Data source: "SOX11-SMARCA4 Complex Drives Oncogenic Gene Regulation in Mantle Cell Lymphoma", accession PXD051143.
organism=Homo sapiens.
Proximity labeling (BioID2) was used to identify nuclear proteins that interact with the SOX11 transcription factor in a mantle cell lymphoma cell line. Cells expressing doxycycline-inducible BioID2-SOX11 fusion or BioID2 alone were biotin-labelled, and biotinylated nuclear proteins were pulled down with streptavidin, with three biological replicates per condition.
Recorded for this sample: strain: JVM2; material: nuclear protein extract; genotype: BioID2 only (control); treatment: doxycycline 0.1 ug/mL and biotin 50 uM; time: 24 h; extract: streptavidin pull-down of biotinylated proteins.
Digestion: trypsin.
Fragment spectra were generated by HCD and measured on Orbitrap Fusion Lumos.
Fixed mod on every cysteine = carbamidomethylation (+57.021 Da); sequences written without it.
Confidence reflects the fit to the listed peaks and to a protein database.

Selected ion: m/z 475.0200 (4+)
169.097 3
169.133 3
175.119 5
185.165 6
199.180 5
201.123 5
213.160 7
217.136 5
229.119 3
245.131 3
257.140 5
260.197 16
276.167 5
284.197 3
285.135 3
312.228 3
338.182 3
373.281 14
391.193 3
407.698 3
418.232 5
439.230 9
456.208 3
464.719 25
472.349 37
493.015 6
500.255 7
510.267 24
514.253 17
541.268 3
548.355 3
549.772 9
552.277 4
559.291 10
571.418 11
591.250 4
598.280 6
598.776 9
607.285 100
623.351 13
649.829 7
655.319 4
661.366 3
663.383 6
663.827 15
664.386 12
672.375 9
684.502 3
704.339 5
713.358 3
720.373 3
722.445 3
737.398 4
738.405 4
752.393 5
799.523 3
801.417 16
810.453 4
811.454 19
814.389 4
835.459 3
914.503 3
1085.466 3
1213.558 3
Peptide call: KGTMTTGHNVADLVVILK
ID confidence: secure, 99%
Mods: none
Elemental formula: C83H145N23O25S
Theoretical neutral mass: 1896.0503 Da
Intensity explained: 57%
Bonds covered: 9 of 17
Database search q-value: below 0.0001
Source protein: Interleukin enhancer-binding factor 2 (ILF2, Q12905)
Organism: Homo sapiens
Neutral mass: 1896.051 Da
Assignments: 169.097: b2-17 | 185.165: int. LV-28 | 201.123: int. DL-28 | 213.160: int. LV | 229.119: int. DL | 260.197: y2 | 312.228: int. LVV | 373.281: y3 | 407.698: b8^2+ | 456.208: b9-17^2+ | 464.719: b9^2+ | 472.349: y4 | 514.253: b10^2+ | 549.772: b11^2+ | 571.418: y5 | 598.280: b12-18^2+ | 598.776: b12-17^2+ | 607.285: b12^2+ | 655.319: b13-17^2+ | 663.827: b13^2+ | 684.502: y6 | 713.358: b14^2+ | 799.523: y7 | 814.389: b8 | 1213.558: b12